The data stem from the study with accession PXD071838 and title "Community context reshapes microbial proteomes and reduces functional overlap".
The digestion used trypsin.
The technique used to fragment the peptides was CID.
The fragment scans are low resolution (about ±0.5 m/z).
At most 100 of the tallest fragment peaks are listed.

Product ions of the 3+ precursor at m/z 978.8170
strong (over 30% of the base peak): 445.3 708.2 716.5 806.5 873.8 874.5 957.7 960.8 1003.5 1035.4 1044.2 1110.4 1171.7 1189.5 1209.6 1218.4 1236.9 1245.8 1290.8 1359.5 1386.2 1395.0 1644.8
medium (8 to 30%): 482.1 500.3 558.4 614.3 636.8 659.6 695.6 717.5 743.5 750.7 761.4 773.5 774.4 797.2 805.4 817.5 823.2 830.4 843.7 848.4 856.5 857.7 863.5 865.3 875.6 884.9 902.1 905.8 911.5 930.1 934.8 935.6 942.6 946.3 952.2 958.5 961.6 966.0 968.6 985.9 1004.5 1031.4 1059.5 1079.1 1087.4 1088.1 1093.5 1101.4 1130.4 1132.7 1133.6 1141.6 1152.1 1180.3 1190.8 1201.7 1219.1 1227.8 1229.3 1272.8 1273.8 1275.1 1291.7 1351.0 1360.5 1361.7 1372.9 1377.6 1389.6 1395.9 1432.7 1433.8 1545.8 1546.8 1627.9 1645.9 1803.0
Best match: AIDSLNM(+15.99)SPSTNNAIVTGEEGTGTINLAK (confidence 99%)
Molecular formula: C121H204N34O48S
Intensity explained: 49%
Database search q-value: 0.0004
Protein's organism: Butyrivibrio fibrisolvens
Residues whose order the peaks leave open: A1-L5, P9-S10, T11-A14, N26-L27
What each peak is: 445.3 is y4 | 558.4 is y5 | 659.6 is y6 | 716.5 is y7 | 817.5 is y8 | 874.5 is y9 | 1003.5 is y10 | 1132.7 is y11 | 1290.8 is y13 | 695.6 is y14++ | 952.2 is y19++ | 1044.2 is y21++ | 1218.4 is y24++ | 500.3 is b5 | 614.3 is b6 | 761.4 is b7 | 848.4 is b8 | 1432.7 is b14 | 1545.8 is b15 | 773.5 is b15++ | 1644.8 is b16 | 823.2 is b16++ | 873.8 is b17++ | 1803.0 is b18 | 1059.5 is b21++ | 1110.4 is b22++ | 1245.8 is b25++ | 1359.5 is b27++ | 1395.0 is b28++ | 957.7 is b19-H2O++ | 1189.5 is b24++ or y12 | 717.5 is y7 13C | 875.6 is y9 13C | 1004.5 is y10 13C | 1291.7 is y13 13C | 1433.8 is b14 13C | 1546.8 is b15 13C | 1645.9 is b16 13C